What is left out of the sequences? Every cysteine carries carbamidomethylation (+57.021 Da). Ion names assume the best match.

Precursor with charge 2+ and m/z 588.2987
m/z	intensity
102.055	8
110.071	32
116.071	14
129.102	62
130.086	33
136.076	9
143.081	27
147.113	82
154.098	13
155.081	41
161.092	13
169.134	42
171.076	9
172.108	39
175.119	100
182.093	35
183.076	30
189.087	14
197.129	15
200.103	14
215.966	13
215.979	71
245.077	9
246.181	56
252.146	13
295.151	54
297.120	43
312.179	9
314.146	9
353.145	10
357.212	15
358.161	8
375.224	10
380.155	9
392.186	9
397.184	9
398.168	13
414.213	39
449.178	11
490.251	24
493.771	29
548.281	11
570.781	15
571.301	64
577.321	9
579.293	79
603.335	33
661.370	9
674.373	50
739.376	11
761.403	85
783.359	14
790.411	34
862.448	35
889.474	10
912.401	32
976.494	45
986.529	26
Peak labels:
147.113	y1
246.181	y2
375.224	y3
490.251	y4
603.335	y5
674.373	y6
761.403	y7
862.448	y8
976.494	y9
200.103	b2
314.146	b3
129.102	y1-H2O
130.086	y1-NH3
357.212	y3-H2O
182.093	b2-H2O
183.076	b2-NH3
297.120	b3-NH3
397.184	b4-H2O
398.168	b4-NH3
783.359	b8-H2O
912.401	b9-H2O
172.108	a2
579.293	prec-H2O++
161.092	TS-CO internal
171.076	TS-H2O internal
189.087	TS internal
245.077	DE internal
358.161	LDE internal
102.055	imm(E)
Best candidate: QANTSALDEVK
Confidence in the match: 99%
Not ruled out: n/a
Modified residues: none | Chemical formula: C48H82N14O20 | Calculated monoisotopic mass: 1174.5830 Da | Error: -0.1 ppm | Intensity explained: 55% | Backbone bonds with an ion: 9 of 10 | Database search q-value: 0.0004 | Source protein: Protein-export membrane protein SecG (NAMH_0070, B9L7A4) | Position in protein: 75-85 | Observed mass: 1174.583 Da | Residues the ladder does not order: Q1-A2

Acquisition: Sample: Nautilia sp. PV-1. Protease for the digest: trypsin. Instrument | Q Exactive HF.